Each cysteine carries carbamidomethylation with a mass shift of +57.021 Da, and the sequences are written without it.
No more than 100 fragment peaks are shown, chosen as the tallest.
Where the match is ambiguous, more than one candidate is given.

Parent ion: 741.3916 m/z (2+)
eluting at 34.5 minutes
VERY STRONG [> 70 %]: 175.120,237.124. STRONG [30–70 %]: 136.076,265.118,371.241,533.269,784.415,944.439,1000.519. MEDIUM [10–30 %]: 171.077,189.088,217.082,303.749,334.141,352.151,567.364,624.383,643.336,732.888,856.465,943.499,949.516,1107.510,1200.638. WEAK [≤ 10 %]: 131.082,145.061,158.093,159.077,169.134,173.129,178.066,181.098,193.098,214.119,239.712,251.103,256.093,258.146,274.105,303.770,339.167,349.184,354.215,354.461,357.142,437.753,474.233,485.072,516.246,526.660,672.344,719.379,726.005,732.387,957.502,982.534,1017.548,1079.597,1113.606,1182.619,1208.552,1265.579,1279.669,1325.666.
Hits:
* TYSLGSALRPSSSR (confidence 0.90)
Elemental formula: C62H104N20O22
Precursor mass error: +3.5 ppm
Intensity explained: 53%
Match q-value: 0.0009
Protein match: Vimentin (VIM, F7B5C4)
Neutral mass: 1480.769 Da
Stretches of unproven order: T1-Y2, G5-R9, P10-S11
Fragment assignments: 131.082 is internal-SA-CO; 136.076 is immonium Y; 145.061 is internal-GS; 158.093 is y1-NH3; 159.077 is internal-SA; 175.120 is y1; 237.124 is a2; 251.103 is internal-YS; 258.146 is internal-SLG; 265.118 is b2; 334.141 is b3-H2O; 349.184 is y3; 352.151 is b3; 516.246 is y5-NH3; 533.269 is y5; 672.344 is y6-NH3; 732.387 is precursor-H2O++; 856.465 is y8-NH3; 943.499 is y9-NH3; 949.516 is b9; 1000.519 is y10-NH3; 1017.548 is y10; 1113.606 is y11-NH3; 1200.638 is y12-NH3
Further peaks fit a co-eluting peptide: SEGTYCCGPVPVR [z=2] - 217.082 is b2; 274.105 is b3; 371.241 is y3; 567.364 is y5; 624.383 is y6; 784.415 is y7; 1107.510 is y9; 1208.552 is y10; 1265.579 is y11

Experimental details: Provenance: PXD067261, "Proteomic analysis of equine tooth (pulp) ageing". organism=Equus caballus. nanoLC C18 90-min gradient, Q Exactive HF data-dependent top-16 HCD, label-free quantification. Experimental condition: material: dental pulp of cheek tooth; extract: guanidine hydrochloride extract. Digestion: trypsin. Note that the instrument was Q Exactive HF.